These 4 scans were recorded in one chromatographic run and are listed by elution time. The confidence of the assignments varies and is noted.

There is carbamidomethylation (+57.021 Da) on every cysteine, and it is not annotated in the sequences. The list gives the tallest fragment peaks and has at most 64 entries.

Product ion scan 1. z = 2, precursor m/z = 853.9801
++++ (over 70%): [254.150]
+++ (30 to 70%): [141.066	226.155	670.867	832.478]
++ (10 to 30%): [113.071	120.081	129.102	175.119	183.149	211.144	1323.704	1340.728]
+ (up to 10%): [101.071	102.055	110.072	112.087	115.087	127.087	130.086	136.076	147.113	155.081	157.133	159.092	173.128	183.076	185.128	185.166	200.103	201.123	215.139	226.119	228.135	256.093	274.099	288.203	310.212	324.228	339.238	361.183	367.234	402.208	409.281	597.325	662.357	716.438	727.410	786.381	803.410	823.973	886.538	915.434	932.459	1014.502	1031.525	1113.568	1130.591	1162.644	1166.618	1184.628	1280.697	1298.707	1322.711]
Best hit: (+43.01)-PLIPIVVEQTGRGER
Posterior probability: 0.99
Molecular formula: C74H127N23O23
Bonds covered: 9 of 14
Protein: ATP-dependent Clp protease proteolytic subunit, mitochondrial (CLPP, Q16740)
Neutral mass: 1705.946 Da
Peak annotations:
101.071,imm. Q
102.055,imm. E
112.087,imm. R-NH3
113.071,a1
141.066,b1
175.119,y1
183.149,internal IP-CO
211.144,internal IP
226.155,a2
254.150,b2
310.212,internal PIV
324.228,internal LIP
339.238,a3
361.183,y3
367.234,b3
402.208,y7(2+)
409.281,internal PIVV
662.357,y12-NH3(2+)
670.867,y12(2+)
727.410,y13(2+)
786.381,y7-NH3
803.410,y7
886.538,b8-H2O
915.434,y8-NH3
932.459,y8
1014.502,y9-NH3
1031.525,y9
1113.568,y10-NH3
1130.591,y10
1322.711,y12-H2O
1323.704,y12-NH3
1340.728,y12

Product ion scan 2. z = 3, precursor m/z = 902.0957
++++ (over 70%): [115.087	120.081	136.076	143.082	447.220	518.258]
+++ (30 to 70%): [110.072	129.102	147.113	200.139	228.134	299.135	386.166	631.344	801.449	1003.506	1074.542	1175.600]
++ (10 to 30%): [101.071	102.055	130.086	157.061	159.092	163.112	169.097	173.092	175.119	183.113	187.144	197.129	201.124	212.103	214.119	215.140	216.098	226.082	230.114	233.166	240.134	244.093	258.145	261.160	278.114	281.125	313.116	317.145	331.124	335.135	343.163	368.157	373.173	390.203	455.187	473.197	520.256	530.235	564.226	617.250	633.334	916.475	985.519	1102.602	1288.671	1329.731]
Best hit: (+43.01)-VSSSSSGAYGGGYGGVLTASDGLLAGNEK
Posterior probability: 0.99
Molecular formula: C113H178N32O45
Bonds covered: 14 of 28
Protein: Keratin, type I cytoskeletal 19 (KRT19, P08727)
Neutral mass: 2703.265 Da
Peak annotations:
102.055,imm. E
115.087,a1
129.102,y1-H2O
130.086,y1-NH3
136.076,imm. Y
143.082,b1
147.113,y1
173.092,internal TA
187.144,internal LT-CO
197.129,internal LT-H2O
212.103,b2-H2O
214.119,internal GGV
215.140,internal LT
216.098,internal SGA
226.082,internal NE-H2O
230.114,b2
244.093,internal NE
258.145,y2-H2O
278.114,internal YGG
299.135,b3-H2O
317.145,b3
331.124,internal ASDG
335.135,internal YGGG
373.173,y3-NH3
386.166,b4-H2O
390.203,y3
447.220,y4
473.197,b5-H2O
518.258,y5
617.250,b7-H2O
631.344,y6
801.449,y8
916.475,y9
1003.506,y10
1074.542,y11
1175.600,y12
1288.671,y13

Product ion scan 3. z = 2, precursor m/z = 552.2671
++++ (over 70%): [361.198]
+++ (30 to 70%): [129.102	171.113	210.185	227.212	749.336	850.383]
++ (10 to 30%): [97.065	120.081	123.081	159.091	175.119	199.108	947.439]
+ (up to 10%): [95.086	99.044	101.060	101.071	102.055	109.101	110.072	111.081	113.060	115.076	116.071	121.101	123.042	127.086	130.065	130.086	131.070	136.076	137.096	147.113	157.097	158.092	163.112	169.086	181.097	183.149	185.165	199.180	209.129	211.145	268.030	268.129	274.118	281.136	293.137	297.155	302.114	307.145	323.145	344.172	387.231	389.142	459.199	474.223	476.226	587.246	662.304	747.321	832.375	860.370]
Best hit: (+43.01)-LPTSWDWR
Posterior probability: 0.99
Molecular formula: C51H70N14O14
Bonds covered: 7 of 7
Protein: Dipeptidyl peptidase 1 (CTSC, P53634)
Neutral mass: 1102.520 Da
Peak annotations:
129.102,a1
157.097,b1
158.092,y1-NH3
159.091,imm. W
171.113,internal PT-CO
175.119,y1
181.097,internal PT-H2O
199.108,internal PT
274.118,internal SW
302.114,internal WD
323.145,y4-NH3(2+)
344.172,y2-NH3
361.198,y2
459.199,y3-NH3
474.223,y7(2+)
476.226,y3
587.246,internal PTSWD
662.304,y4
749.336,y5
832.375,y6-H2O
850.383,y6
947.439,y7

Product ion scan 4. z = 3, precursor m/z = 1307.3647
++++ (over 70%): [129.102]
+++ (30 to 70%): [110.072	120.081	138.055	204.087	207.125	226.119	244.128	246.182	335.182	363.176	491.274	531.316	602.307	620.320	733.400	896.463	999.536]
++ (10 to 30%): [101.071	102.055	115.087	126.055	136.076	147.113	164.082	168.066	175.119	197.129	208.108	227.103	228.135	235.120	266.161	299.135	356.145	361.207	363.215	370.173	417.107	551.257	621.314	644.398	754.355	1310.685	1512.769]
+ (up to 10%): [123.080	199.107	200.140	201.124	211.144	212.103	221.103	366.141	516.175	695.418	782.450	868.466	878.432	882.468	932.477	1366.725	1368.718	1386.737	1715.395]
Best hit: AGPHKEIYPYVIQELRPTLNELGISTPEELGLDKV isolated at M+1
Posterior probability: 0.35
Not ruled out: AGPHKEIYPYVIQELRPTLN(+0.98)ELGISTPEELGLDKV [0.30]; AGPHKEIYPYVIQ(+0.98)ELRPTLNELGISTPEELGLDKV [0.20]
Protein: Cytochrome c oxidase subunit 5A, mitochondrial (COX5A, P20674)
Neutral mass: 3919.072 Da (M+1 peak)
Peak annotations under the best match:
101.071,a2
102.055,imm. E
110.072,imm. H
136.076,imm. Y
199.107,internal PT
200.140,internal LN-CO
201.124,internal IS
207.125,internal PH-CO
208.108,b3-H2O
226.119,b3
227.103,internal PE
228.135,internal LN
235.120,internal PH
244.128,internal DK
246.182,y2
266.161,y5(2+)
335.182,a4
356.145,internal PEE
361.207,y3
363.176,b4
363.215,internal PHK
491.274,b5
531.316,y5
602.307,b6-H2O
620.320,b6
644.398,y6
733.400,b7
868.466,a8
896.463,b8
999.536,y9
1366.725,b24(2+)
1368.718,b12

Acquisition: Species: Homo sapiens. The method of fragmentation was HCD.